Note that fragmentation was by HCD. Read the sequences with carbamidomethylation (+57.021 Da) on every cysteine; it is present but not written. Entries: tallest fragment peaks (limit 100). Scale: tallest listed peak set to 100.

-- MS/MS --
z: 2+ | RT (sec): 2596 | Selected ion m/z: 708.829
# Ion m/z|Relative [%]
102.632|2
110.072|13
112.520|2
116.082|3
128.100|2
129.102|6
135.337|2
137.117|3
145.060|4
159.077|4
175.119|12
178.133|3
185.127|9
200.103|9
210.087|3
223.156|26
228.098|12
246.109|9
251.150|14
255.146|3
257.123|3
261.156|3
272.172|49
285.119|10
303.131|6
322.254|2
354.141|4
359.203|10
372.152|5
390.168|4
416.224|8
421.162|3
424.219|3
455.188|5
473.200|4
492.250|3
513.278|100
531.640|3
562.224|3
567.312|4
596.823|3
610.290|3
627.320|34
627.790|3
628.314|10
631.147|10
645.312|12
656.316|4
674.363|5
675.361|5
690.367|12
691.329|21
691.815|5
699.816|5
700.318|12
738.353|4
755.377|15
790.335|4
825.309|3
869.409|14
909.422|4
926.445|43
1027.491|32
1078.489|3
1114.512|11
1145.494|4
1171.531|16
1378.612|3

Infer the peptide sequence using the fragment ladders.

In neutral form, the 2+ precursor at m/z 708.829 has a mass of 1415.643 Da.

y series, read from the C-terminus, beginning at water plus a proton (19.018):
y1 175.119: +156.101 = R
y2 272.172: +97.053 = P
y3 359.203: +87.031 = S
y4 416.224: +57.021 = G
y5 513.278: +97.054 = P
y6 627.320: +114.042 = N
y7 755.377: +128.057 = Q
y8 869.409: +114.032 = N
y9 926.445: +57.036 = G
y10 1027.491: +101.046 = T
y11 1114.512: +87.021 = S
y12 1171.531: +57.019 = G
The last y ion falls 245.12 short of MH+, which corresponds to an unread stretch

b series, N-terminal residue first, counted from a proton (1.007):
b2 145.060: +144.053 = maybe G + S; order not shown
b3 246.109: +101.049 = T
b4 303.131: +57.022 = G
b5 390.168: +87.037 = S
b? 790.335: +400.167 = an unread stretch
b? 1145.494: +355.159 = an unread stretch
Step from the last b ion to MH+ less water: 253.15 = maybe P + R; order not shown

Sequence with mass gaps: [gap 144.053]TGSTGNQNPGSPR.

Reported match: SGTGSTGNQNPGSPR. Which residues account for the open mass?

SG weighs 144.053, for the gap of 144.053.
The whole peptide comes to 1415.639 Da, against 1415.643 measured.

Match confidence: firm, 99%
Marked peaks: y5 = 513.278, y2 = 272.172, y9 = 926.445, y6 = 627.320, y10 = 1027.491, y12 = 1171.531, y7 = 755.377, y8 = 869.409, precursor-NH3^2 = 700.318, y1 = 175.119, b3-H2O = 228.098, y11 = 1114.512, y3 = 359.203, b4-H2O = 285.119, b3 = 246.109, y4 = 416.224, b4 = 303.131, precursor-H2O^2 = 699.816, b5-H2O = 372.152, b6-H2O = 473.200, b5 = 390.168, b2 = 145.060, y7-NH3 = 738.353, b9 = 790.335, int. GT = 159.077, y14-H2O^2 = 656.316, b13 = 1145.494, y9-NH3 = 909.422, y13-H2O^2 = 627.790, y6-NH3 = 610.290, y2-NH3 = 255.146